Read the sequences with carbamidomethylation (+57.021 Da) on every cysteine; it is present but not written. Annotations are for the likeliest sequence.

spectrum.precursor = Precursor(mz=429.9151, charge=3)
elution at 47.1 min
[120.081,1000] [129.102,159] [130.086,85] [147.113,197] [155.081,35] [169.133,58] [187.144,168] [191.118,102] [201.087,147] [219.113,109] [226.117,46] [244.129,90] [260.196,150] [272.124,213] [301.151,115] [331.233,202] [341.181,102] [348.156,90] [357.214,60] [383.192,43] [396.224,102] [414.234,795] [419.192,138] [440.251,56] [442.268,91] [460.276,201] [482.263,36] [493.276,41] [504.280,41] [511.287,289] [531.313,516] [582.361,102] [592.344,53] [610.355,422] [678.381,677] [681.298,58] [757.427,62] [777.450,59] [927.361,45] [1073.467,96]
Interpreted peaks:
147.113: y1 +K
260.196: y2 +L
331.233: y3 +A
460.276: y4 +E
531.313: y5 +A
678.381: y6 +F
777.450: y7 +V
244.129: b2 +KD
357.214: b3 +L
414.234: b4 +G
511.287: b5 +P
610.355: b6 +V
757.427: b7 +F
129.102: y1-18
130.086: y1-17
442.268: y4-18
226.117: b2-18
396.224: b4-18
493.276: b5-18
592.344: b6-18
582.361: a6
155.081: int(GP)
191.118: int(FA-28)
201.087: int(AE)
219.113: int(FA)
272.124: int(AEA)
348.156: int(FAE)
383.192: int(DLGP)
419.192: int(FAEA)
120.081: Imm-F
Best hit: KDLGPVFAEALK (secure)
Modified residues: none | Elemental formula: C60H98N14O17 | Monoisotopic mass: 1286.7234 Da | Precursor mass error: +0.0 ppm | Matched intensity: 89% | Backbone bonds with an ion: 10 of 11 | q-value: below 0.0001 | Protein match: Anthranilate phosphoribosyltransferase (SMACR_07336, A0A8S8ZID3) | Protein positions: 259-270 | Species: Sordaria macrospora | Neutral mass: 1286.723 Da | Residues the ladder does not order: K1-D2

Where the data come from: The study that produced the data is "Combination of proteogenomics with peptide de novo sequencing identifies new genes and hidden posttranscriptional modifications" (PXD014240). The sample derives from Sordaria macrospora. Sample details: strain: R19027 (wild type); genotype: wild type; genome: PRJNA391581; material: mycelium; time: 7 days; medium: BMM liquid medium; method: trypsin digestion, pH 8. The protease here was trypsin.